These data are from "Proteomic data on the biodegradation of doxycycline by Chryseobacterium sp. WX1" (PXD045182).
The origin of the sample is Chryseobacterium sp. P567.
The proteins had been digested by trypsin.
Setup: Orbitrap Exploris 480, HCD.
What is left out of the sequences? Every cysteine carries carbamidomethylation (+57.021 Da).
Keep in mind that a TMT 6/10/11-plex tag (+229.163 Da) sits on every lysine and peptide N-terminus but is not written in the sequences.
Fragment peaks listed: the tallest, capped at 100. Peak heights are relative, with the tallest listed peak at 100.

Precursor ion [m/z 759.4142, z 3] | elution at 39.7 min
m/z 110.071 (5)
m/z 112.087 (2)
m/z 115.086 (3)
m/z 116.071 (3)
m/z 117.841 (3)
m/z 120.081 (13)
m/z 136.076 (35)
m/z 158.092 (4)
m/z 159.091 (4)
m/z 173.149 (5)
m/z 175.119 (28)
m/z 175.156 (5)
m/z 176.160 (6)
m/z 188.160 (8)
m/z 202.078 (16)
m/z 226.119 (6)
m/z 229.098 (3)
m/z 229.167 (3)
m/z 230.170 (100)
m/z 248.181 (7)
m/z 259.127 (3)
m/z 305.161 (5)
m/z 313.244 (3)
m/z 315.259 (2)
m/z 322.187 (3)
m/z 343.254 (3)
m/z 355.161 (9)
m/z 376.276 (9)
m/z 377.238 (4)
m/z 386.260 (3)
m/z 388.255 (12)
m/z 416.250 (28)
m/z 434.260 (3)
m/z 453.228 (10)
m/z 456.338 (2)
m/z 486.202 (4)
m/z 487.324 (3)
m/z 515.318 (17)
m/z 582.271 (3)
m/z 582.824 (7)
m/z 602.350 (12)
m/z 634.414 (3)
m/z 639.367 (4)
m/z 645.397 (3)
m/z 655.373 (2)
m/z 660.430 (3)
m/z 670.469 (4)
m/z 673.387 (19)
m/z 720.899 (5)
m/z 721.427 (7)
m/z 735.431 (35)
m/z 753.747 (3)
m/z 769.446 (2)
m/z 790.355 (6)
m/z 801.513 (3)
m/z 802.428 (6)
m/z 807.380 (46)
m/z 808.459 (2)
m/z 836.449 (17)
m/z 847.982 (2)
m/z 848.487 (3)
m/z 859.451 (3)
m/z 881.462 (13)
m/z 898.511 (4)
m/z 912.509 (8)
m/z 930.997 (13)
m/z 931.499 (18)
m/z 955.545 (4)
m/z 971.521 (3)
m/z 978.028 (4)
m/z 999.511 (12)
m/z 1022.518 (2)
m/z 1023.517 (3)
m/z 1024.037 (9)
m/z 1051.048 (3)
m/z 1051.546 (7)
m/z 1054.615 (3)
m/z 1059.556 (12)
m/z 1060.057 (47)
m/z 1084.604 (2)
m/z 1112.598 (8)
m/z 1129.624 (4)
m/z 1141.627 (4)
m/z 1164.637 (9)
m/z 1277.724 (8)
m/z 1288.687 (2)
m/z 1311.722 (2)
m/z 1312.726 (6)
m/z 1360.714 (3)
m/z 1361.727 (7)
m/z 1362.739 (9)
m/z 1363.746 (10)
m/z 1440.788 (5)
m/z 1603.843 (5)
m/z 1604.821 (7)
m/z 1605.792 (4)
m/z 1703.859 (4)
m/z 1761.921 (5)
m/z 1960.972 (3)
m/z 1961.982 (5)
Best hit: WVSAYYLKPQEMFR (confidence 99%)
Chemical formula: C103[13C]8H164N22[15N]2O25S; Precursor mass error: -0.9 ppm; Share of listed intensity explained: 66%; Bonds covered: 12 of 13; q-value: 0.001; Neutral mass: 2275.221 Da; Residues the ladder does not order: P9-Q10
Assignments: 112.09 -> R-NH3 immonium | 120.08 -> F immonium | 136.08 -> Y immonium | 158.09 -> y1-NH3 | 159.09 -> W immonium | 175.12 -> y1 | 226.12 -> int PQ | 230.17 -> cleaved tag | 305.16 -> y2-NH3 | 322.19 -> y2 | 355.16 -> int PQE | 388.26 -> a1 | 416.25 -> b1 | 453.23 -> y3 | 486.20 -> int PQEM | 487.32 -> a2 | 515.32 -> b2 | 582.27 -> y4 | 582.82 -> y7^2+ | 602.35 -> b3 | 634.41 -> int YLK | 639.37 -> y8^2+ | 645.40 -> a4 | 655.37 -> b4-H2O | 673.39 -> b4 | 720.90 -> y9^2+ | 735.43 -> b8^2+ | 790.36 -> y6-NH3 | 802.43 -> y10^2+ | 807.38 -> y6 | 808.46 -> a5 | 836.45 -> b5 | 847.98 -> b10^2+ | 848.49 -> b10^2+ iso1 | 881.46 -> y12^2+ | 912.51 -> b11^2+ | 931.00 -> y13^2+ | 931.50 -> y13^2+ iso1 | 971.52 -> a6 | 978.03 -> b12^2+ | 999.51 -> b6 | 1084.60 -> a7 | 1112.60 -> b7 | 1164.64 -> y7 | 1277.72 -> y8 | 1440.79 -> y9 | 1603.84 -> y10 | 1761.92 -> y12